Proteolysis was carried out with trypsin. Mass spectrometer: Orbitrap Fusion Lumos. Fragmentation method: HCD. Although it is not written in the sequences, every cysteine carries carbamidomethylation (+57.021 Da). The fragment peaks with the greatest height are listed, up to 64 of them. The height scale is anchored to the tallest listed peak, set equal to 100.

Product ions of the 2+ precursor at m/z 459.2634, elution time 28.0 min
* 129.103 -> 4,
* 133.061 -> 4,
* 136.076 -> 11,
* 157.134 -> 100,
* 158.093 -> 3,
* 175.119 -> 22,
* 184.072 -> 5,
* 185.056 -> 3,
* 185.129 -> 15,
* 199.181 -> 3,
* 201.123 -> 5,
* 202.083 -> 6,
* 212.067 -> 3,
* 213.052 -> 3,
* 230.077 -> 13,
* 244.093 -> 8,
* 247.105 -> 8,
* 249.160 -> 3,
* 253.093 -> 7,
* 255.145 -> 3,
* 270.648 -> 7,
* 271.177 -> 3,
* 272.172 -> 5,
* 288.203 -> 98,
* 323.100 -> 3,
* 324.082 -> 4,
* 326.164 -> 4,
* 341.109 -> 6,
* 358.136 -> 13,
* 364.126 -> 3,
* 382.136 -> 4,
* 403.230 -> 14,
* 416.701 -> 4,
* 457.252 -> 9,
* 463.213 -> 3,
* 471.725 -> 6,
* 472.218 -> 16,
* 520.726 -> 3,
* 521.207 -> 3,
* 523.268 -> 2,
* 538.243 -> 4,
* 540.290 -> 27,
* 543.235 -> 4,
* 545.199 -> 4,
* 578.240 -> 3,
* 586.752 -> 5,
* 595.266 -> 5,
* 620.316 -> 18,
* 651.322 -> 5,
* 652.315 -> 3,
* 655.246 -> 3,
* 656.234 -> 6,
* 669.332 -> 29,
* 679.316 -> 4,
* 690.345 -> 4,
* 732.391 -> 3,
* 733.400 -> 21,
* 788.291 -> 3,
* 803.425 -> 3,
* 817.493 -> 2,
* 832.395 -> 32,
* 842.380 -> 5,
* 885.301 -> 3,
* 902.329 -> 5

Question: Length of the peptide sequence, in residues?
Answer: The peptide has 8 residues.

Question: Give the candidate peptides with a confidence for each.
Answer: AIIYNAPR
Estimated confidence: 99%

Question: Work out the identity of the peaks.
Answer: {"Y immonium": 136.076, "a2": 157.134, "y1-NH3": 158.093, "y1": 175.119, "b2": 185.129, "y2-NH3": 255.145, "y2": 272.172, "y4": 457.252, "y5": 620.316, "y6": 733.400}
Probable second peptide in the scan: AINDQYEHDIR [z=3] - y2 288.203, y3 403.230, y4 540.290, y5 669.332, y6 832.395